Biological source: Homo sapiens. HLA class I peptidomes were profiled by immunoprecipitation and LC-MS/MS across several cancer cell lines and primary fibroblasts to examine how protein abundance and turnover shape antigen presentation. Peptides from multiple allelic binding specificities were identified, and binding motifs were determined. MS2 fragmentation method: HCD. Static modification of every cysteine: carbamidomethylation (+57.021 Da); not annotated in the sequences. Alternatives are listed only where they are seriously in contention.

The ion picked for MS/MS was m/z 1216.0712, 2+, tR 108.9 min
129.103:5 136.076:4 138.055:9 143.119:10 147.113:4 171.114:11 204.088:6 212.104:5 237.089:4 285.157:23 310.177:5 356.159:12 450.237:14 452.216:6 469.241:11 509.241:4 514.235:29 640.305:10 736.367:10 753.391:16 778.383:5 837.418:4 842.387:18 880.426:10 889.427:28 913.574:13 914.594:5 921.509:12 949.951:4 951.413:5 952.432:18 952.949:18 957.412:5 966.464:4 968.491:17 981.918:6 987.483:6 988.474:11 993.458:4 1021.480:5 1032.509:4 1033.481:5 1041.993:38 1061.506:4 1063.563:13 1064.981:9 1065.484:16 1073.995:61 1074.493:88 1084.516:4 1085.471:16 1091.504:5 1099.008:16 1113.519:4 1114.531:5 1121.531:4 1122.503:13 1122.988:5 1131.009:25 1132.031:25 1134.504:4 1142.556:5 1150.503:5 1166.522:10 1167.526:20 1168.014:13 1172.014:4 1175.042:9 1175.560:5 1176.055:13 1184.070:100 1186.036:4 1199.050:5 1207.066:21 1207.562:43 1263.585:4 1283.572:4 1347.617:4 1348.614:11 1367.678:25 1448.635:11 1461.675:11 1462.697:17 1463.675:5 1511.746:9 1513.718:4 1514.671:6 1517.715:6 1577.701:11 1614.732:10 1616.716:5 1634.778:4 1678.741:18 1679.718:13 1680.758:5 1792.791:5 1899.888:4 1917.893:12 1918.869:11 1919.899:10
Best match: VANPSGNLTETYVQDRGDGM[+15.9949]YK
Certainty: high, 99%
Elemental formula: C102H159N29O38S
Explained intensity: 61%
Source protein: Filamin-A (FLNA, P21333)
Residues: 1297-1318
Residues the ladder does not order: P4-S5, G6-N7, Y12-V13, R16-D18, G19-M20
Identified fragments:
| m/z | ion |
|---|---|
| 147.113 | y1 |
| 310.177 | y2 |
| 514.235 | y4 |
| 842.387 | y7 |
| 957.412 | y8 |
| 1085.471 | y9 |
| 1347.617 | y11 |
| 1448.635 | y12 |
| 1577.701 | y13 |
| 1678.741 | y14 |
| 1073.995 | y19 2+ |
| 1131.009 | y20 2+ |
| 1166.522 | y21 2+ |
| 171.114 | b2 |
| 285.157 | b3 |
| 469.241 | b5 |
| 640.305 | b7 |
| 753.391 | b8 |
| 1084.516 | b11 |
| 1917.893 | b18 |
| 129.103 | y1-H2O |
| 450.237 | y4-CH4SO |
| 778.383 | y7-CH4SO |
| 1167.526 | y10-NH3 |
| 1041.993 | y19-CH4SO 2+ |
| 1064.981 | y19-H2O 2+ |
| 1065.484 | y19-NH3 2+ |
| 1099.008 | y20-CH4SO 2+ |
| 1122.503 | y20-NH3 2+ |
| 452.216 | b5-NH3 |
| 509.241 | b6-NH3 |
| 736.367 | b8-NH3 |
| 837.418 | b9-NH3 |
| 966.464 | b10-NH3 |
| 1899.888 | b18-H2O |
| 1134.504 | b21-NH3 2+ |
| 143.119 | a2 |
| 1184.070 | p-CH4SO 2+ |
| 1207.066 | p-H2O 2+ |
| 1207.562 | p-NH3 2+ |
| 356.159 | int. NPSG |
| 136.076 | imm(Y) |
| 1074.493 | y19 2+ M+1 |